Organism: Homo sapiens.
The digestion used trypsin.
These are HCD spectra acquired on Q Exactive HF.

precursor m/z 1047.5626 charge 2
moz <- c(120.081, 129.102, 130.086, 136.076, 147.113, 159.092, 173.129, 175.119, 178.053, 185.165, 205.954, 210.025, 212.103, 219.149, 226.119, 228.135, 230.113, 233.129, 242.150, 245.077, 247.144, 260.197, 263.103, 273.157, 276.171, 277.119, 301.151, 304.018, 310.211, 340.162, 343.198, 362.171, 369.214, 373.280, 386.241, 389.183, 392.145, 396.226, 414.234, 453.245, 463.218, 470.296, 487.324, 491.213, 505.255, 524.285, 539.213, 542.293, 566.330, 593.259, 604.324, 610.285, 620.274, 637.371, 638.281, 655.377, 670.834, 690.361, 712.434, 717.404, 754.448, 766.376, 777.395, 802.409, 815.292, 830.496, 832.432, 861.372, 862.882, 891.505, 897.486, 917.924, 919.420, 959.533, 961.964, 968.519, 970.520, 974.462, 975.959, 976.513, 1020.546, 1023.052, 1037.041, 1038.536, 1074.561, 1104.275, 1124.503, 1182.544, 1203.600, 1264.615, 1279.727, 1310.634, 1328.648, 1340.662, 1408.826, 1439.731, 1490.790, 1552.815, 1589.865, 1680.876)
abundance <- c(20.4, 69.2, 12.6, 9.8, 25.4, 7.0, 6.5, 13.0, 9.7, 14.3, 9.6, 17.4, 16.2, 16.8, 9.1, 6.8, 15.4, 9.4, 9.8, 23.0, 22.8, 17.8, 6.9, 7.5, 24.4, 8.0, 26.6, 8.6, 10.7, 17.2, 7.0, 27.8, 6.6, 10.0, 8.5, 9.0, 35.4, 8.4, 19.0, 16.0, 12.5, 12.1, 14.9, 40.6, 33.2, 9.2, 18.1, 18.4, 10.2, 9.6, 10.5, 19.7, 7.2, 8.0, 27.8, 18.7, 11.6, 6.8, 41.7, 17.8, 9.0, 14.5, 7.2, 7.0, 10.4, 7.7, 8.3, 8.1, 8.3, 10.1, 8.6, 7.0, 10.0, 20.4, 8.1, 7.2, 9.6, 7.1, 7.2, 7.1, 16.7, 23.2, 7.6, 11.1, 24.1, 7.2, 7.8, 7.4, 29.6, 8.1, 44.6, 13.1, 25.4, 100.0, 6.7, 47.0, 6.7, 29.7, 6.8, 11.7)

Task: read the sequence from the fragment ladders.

In neutral form, the 2+ precursor at m/z 1047.5626 has a mass of 2093.111 Da.

y fragments, read from the C-terminus, starting with one water and one proton (19.018):
y1 175.119: +156.101 = R
y? 505.255: +330.136 = an unresolved gap
y? 604.324: +99.069 = V
y? 717.404: +113.080 = L/I
y? 830.496: +113.092 = L/I
y? 959.533: +129.037 = E
y? 1074.561: +115.028 = D
y? 1203.600: +129.039 = E
y? 1340.662: +137.062 = H
y? 1439.731: +99.069 = V
y? 1552.815: +113.084 = L/I
y? 1680.876: +128.061 = Q
How far from the last y ion to MH+? 413.24 = an unresolved gap

b series, read from the N-terminus, starting from a proton (1.007):
b? 230.113: +229.106 = a gap that may be Q + T (this step gives no order)
b? 301.151: +71.038 = A
b? 414.234: +113.083 = L/I
b? 542.293: +128.059 = Q
b? 655.377: +113.084 = L/I
b? 754.448: +99.071 = V
b? 891.505: +137.057 = H
b? 1020.546: +129.041 = E
b? 1264.615: +244.069 = a gap that may be D + E, or M(+15.99) + P (this step gives no order)
b? 1490.790: +226.175 = a mass that would fit L/I + L/I
b? 1589.865: +99.075 = V

From these steps alone: [229.106 Da]ALQLVHEDELLV[330.136 Da]R. L is written for L/I.

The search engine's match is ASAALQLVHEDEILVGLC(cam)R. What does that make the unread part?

229.106 Da is ASA, whose residues add up to 229.106.
330.136 Da is GLC(cam), whose residues add up to 330.136.
Whole peptide: calculated 2093.094 Da, measured 2093.111.

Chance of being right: 0.90
Assignments: [(175.119, "y1"), (212.103, "b3-H2O"), (230.113, "b3"), (273.157, "a4"), (301.151, "b4"), (343.198, "int SAAL"), (386.241, "a5"), (396.226, "b5-H2O"), (414.234, "b5"), (505.255, "y4"), (524.285, "b6-H2O"), (542.293, "b6"), (604.324, "y5"), (637.371, "b7-H2O"), (655.377, "b7"), (670.834, "y11++"), (717.404, "y6"), (754.448, "b8"), (830.496, "y7"), (832.432, "y14-NH3++"), (891.505, "b9"), (897.486, "y15++"), (959.533, "y8"), (968.519, "y17++"), (1020.546, "b10"), (1074.561, "y9"), (1203.600, "y10"), (1264.615, "b12"), (1340.662, "y11"), (1439.731, "y12"), (1490.790, "b14"), (1552.815, "y13"), (1589.865, "b15"), (1680.876, "y14")]